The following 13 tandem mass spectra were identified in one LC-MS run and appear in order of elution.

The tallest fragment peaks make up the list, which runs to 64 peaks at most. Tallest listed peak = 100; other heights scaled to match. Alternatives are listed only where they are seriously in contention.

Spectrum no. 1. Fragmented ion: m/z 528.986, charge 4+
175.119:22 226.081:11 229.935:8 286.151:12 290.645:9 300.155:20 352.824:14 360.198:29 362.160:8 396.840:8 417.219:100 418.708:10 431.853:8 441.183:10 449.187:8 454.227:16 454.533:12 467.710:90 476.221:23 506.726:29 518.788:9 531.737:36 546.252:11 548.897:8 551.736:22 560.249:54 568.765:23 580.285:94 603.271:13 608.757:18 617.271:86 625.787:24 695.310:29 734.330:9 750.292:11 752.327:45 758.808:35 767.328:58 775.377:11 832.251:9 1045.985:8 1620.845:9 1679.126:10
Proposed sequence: GGGRRDYGDQGNQGDYGGQR - 99%
Assigned peaks: y1 at 175.119, y2-NH3 at 286.151, y5^2+ at 290.645, b6^2+ at 300.155, y3 at 360.198, y4 at 417.219, b13^3+ at 454.533, b9^2+ at 467.710, b10^2+ at 531.737, b11-NH3^2+ at 551.736, b11^2+ at 560.249, y5 at 580.285, b12-NH3^2+ at 608.757, b12^2+ at 617.271, y6 at 695.310, y7-H2O at 734.330, y7 at 752.327, b15-NH3^2+ at 758.808, b15^2+ at 767.328

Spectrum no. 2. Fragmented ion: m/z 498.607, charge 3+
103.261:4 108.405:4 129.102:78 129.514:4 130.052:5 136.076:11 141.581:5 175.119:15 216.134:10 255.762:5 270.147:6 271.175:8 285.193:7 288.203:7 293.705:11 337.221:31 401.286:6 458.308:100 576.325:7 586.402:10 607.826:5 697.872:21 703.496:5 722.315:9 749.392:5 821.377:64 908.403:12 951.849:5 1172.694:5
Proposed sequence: VYRETGDSKGIIR - 99%
Assigned peaks: imm. Y at 136.076, y1 at 175.119, SK internal at 216.134, y2-NH3 at 271.175, y5-NH3^2+ at 285.193, y2 at 288.203, y5^2+ at 293.705, y6^2+ at 337.221, y3 at 401.286, y4 at 458.308, y5 at 586.402, y11-NH3^2+ at 607.826, y12^2+ at 697.872, b7 at 821.377, b8 at 908.403

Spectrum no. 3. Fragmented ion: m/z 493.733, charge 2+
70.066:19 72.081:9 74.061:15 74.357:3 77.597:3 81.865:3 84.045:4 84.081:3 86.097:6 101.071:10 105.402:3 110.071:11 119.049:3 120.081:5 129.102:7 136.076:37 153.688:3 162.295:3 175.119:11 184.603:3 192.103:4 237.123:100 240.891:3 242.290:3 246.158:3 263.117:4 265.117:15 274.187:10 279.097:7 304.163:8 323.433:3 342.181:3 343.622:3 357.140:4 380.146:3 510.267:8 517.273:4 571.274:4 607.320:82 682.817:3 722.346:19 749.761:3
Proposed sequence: TYDPTYAR - 99%
Assigned peaks: imm. P at 70.066, a1 at 74.061, imm. Y at 136.076, y1 at 175.119, a2 at 237.123, y2 at 246.158, b2 at 265.117, YD internal at 279.097, y5^2+ at 304.163, b3 at 380.146, y4 at 510.267, y5 at 607.320, y6 at 722.346

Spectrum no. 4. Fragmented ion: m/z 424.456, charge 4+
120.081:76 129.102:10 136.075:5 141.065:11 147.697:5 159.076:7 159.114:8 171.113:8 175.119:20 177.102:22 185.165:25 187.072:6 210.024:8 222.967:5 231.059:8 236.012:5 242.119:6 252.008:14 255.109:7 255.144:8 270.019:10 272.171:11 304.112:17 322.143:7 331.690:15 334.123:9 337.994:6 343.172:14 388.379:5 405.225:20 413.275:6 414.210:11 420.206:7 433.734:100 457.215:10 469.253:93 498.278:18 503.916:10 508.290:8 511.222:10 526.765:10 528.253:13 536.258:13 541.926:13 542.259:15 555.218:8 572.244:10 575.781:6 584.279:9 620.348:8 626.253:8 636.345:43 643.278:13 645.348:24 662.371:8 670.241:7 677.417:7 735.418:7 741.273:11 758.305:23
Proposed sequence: ADRANDDAGFFSRPR - 99%
Assigned peaks: imm. F at 120.081, a2 at 159.076, y1 at 175.119, b2 at 187.072, DD internal at 231.059, y2-NH3 at 255.144, y2 at 272.171, b6^2+ at 322.143, y5^2+ at 331.690, b3 at 343.172, y6^2+ at 405.225, b4 at 414.210, y7^2+ at 433.734, DRAN internal at 457.215, y8^2+ at 469.253, y4-NH3 at 498.278, b5-NH3 at 511.222, y9^2+ at 526.765, b5 at 528.253, y14^3+ at 541.926, y14^3+ isotope at 542.259, y10^2+ at 584.279, b6-NH3 at 626.253, b6 at 643.278, y5-NH3 at 645.348, y5 at 662.371, b7-NH3 at 741.273, b7 at 758.305

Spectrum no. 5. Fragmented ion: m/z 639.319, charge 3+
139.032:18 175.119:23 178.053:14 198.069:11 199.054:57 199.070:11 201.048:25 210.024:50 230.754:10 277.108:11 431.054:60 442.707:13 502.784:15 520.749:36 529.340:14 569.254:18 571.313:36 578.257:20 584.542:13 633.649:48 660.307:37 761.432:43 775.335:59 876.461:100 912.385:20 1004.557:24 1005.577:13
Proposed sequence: FGRSPDDHKDTMAALVR - 90%
Assigned peaks: y1 at 175.119, y9^2+ at 502.784, b9^2+ at 520.749, y5 at 529.340, b10-H2O^2+ at 569.254, y10^2+ at 571.313, b10^2+ at 578.257, prec-NH3^3+ at 633.649, b6 at 660.307, y7 at 761.432, b7 at 775.335, y8 at 876.461, b8 at 912.385, y9 at 1004.557

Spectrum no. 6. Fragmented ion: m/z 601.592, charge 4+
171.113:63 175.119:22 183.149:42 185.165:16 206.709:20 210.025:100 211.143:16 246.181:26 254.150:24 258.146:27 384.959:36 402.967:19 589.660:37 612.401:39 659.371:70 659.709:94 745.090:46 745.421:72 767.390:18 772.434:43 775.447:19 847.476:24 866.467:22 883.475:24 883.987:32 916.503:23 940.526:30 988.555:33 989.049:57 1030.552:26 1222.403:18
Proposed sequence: AVSGLPLHEAKTAVEKC[Carbamidomethyl]PGVLVK - 90%
Assigned peaks: b2 at 171.113, y2 at 246.181, PGV internal at 254.150, b3 at 258.146, y6 at 612.401, y18^3+ at 659.371, y18^3+ isotope at 659.709, y21^3+ at 745.090, y21^3+ isotope at 745.421, y7 at 772.434, b8 at 775.447, y16^2+ at 883.475, y18^2+ at 988.555, y18^2+ isotope at 989.049

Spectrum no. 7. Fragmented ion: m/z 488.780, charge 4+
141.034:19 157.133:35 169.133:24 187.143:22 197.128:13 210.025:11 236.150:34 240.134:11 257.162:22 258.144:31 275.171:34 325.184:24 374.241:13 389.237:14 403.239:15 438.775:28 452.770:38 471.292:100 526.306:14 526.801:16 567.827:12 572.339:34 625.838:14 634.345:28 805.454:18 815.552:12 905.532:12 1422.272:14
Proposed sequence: ALKNLHGAVFTDLTPVQK - 90%
Assigned peaks: a2 at 157.133, PV-CO internal at 169.133, PV internal at 197.128, y4^2+ at 236.150, y2-H2O at 257.162, y2-NH3 at 258.144, y2 at 275.171, y3 at 374.241, b8^2+ at 403.239, b9^2+ at 452.770, y4 at 471.292, b10^2+ at 526.306, b11-H2O^2+ at 567.827, y5 at 572.339, b12-NH3^2+ at 625.838, b12^2+ at 634.345

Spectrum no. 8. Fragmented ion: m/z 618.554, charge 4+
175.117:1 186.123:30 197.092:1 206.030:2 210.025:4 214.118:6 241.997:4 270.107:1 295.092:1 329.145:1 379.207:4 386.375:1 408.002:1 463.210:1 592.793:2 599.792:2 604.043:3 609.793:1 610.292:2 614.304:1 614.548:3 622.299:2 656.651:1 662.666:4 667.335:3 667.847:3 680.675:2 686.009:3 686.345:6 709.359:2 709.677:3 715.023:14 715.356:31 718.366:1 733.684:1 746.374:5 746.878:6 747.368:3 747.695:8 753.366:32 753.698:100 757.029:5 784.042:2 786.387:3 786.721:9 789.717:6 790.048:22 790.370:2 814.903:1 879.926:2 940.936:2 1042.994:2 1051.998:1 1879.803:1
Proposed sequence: NVDSAAREHGTGWAQLRNEFGR - 99%
Assigned peaks: y1 at 175.117, a2 at 186.123, b2-NH3 at 197.092, b2 at 214.118, b3 at 329.145, y3 at 379.207, prec-NH3^4+ at 614.304, y5 at 622.299, y11^2+ at 667.335, y18^3+ at 686.009, y18^3+ isotope at 686.345, y12-NH3^2+ at 709.359, y19^3+ at 715.023, y19^3+ isotope at 715.356, y13^2+ at 746.374, y13^2+ isotope at 746.878, b20^3+ at 747.368, y20^3+ at 753.366, y21^3+ at 786.387, y14^2+ at 814.903

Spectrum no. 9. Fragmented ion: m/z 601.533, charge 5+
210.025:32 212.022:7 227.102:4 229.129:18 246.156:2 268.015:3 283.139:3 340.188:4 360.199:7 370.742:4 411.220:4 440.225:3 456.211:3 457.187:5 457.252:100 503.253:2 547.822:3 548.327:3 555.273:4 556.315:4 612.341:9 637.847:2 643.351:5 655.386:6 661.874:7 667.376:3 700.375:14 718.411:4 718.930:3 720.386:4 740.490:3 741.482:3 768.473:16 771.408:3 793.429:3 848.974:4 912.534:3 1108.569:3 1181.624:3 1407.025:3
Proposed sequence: IRDKAAIPTQEVLMQKPELAAGSVPNAR - 99%
Assigned peaks: PE internal at 227.102, y4^2+ at 229.129, y2 at 246.156, PNA internal at 283.139, PEL internal at 340.188, y3 at 360.199, PELA internal at 411.220, y4-NH3 at 440.225, PTQE internal at 456.211, y4 at 457.252, b10^2+ at 547.822, b10^2+ isotope at 548.327, PTQEV internal at 555.273, y5 at 556.315, b11^2+ at 612.341, y6 at 643.351, b6 at 655.386, b12^2+ at 661.874, y7 at 700.375, b13^2+ at 718.411, b7 at 768.473, y8 at 771.408, y12 at 1181.624

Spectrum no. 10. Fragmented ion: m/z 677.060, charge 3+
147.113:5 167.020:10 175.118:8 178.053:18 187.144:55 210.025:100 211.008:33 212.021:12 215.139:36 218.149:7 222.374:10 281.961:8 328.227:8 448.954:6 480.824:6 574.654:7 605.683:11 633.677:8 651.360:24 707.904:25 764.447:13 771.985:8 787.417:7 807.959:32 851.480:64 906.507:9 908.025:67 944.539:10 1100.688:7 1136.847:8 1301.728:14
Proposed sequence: TLLSSLIGGKDAAVRETVAK - 90%
Assigned peaks: y1 at 147.113, a2 at 187.144, b2 at 215.139, y2 at 218.149, b3 at 328.227, y18^3+ at 605.683, y13^2+ at 651.360, y14^2+ at 707.904, y15^2+ at 764.447, y16^2+ at 807.959, y17^2+ at 851.480, b18^2+ at 906.507, y18^2+ at 908.025, y9 at 944.539, y13 at 1301.728

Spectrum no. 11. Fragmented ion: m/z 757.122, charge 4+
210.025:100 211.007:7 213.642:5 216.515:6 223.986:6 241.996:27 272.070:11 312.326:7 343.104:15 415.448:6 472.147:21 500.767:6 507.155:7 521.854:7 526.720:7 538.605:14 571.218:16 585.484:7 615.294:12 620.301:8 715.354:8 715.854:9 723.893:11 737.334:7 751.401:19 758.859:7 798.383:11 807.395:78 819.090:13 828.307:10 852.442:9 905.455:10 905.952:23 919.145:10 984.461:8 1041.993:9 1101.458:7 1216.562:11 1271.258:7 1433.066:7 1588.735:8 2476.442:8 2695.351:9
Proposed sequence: [Gln->pyro-Glu]-QC[Carbamidomethyl]AEVGEALKFPVPSSLSAGEHKDATASR - 90%
Assigned peaks: b2 at 272.070, b3 at 343.104, b4 at 472.147, y16^3+ at 538.605, b5 at 571.218, y12^2+ at 615.294, y6 at 620.301, y14^2+ at 715.354, y14^2+ isotope at 715.854, y15^2+ at 758.859, y16-H2O^2+ at 798.383, y16^2+ at 807.395, y24^3+ at 819.090, b8 at 828.307, y18^2+ at 905.455, b11 at 1216.562

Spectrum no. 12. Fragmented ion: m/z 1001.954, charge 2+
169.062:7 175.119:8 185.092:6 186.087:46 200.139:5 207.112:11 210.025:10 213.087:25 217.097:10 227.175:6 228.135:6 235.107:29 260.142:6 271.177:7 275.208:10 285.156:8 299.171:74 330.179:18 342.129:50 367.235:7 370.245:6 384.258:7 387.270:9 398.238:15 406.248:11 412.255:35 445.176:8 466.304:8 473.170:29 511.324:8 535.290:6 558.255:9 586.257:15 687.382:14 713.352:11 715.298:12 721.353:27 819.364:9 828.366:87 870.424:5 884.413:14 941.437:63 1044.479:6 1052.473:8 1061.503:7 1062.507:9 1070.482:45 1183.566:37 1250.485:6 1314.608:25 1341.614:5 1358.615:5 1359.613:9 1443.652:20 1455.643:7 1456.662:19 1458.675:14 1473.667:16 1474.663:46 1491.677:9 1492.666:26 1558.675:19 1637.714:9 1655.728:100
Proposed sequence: FSIPDEMLEGYGEEMKK - 90%
Assigned peaks: PD-CO internal at 185.092, a2 at 207.112, PD internal at 213.087, b2-H2O at 217.097, b2 at 235.107, MK internal at 260.142, y2 at 275.208, b3-H2O at 330.179, PDE internal at 342.129, y3 at 406.248, PDEM internal at 473.170, y4 at 535.290, PDEML internal at 586.257, PDEMLE internal at 715.298, y6 at 721.353, y14-H2O^2+ at 819.364, y14^2+ at 828.366, y7 at 884.413, y8 at 941.437, b9-H2O at 1044.479, y9-H2O at 1052.473, y9 at 1070.482, y10 at 1183.566, y11 at 1314.608, y12 at 1443.652, y13 at 1558.675, y14-H2O at 1637.714, y14 at 1655.728

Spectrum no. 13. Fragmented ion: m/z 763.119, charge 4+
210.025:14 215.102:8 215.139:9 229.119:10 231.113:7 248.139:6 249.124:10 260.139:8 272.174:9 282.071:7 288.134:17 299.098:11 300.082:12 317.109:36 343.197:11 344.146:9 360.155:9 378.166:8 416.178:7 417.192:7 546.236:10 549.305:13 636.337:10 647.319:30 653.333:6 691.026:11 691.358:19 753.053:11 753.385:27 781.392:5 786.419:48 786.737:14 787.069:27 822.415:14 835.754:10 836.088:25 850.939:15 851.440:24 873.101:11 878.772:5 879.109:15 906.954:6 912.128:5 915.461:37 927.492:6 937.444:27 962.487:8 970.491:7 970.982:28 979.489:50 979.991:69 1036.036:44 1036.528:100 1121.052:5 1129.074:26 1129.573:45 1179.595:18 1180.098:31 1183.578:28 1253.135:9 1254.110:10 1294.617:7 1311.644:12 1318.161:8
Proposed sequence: NSDVEFTWLQEEPKNMGPWAYVRPR - 90%
Assigned peaks: y2 at 272.174, b3-H2O at 299.098, b3-NH3 at 300.082, b3 at 317.109, DVE internal at 344.146, EFT-H2O internal at 360.155, EFT internal at 378.166, b4 at 416.178, y16^3+ at 653.333, y17^3+ at 691.026, y17^3+ isotope at 691.358, y18^3+ at 753.053, y18^3+ isotope at 753.385, y13^2+ at 786.419, y19^3+ at 786.737, y19^3+ isotope at 787.069, y20^3+ at 835.754, y20^3+ isotope at 836.088, y14^2+ at 850.939, y14^2+ isotope at 851.440, y21^3+ at 878.772, y21^3+ isotope at 879.109, y15-NH3^2+ at 906.954, y15^2+ at 915.461, y16-H2O^2+ at 970.491, y16-NH3^2+ at 970.982, y16^2+ at 979.489, y16^2+ isotope at 979.991, y17^2+ at 1036.036, y18^2+ at 1129.074, y18^2+ isotope at 1129.573, y19^2+ at 1179.595, y19^2+ isotope at 1180.098, y20^2+ at 1253.135

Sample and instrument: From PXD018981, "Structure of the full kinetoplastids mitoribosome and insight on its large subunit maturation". Species in the dataset: Leishmania tarentolae and Trypanosoma cruzi cruzi. Cleaved with trypsin. Instrument: Q Exactive.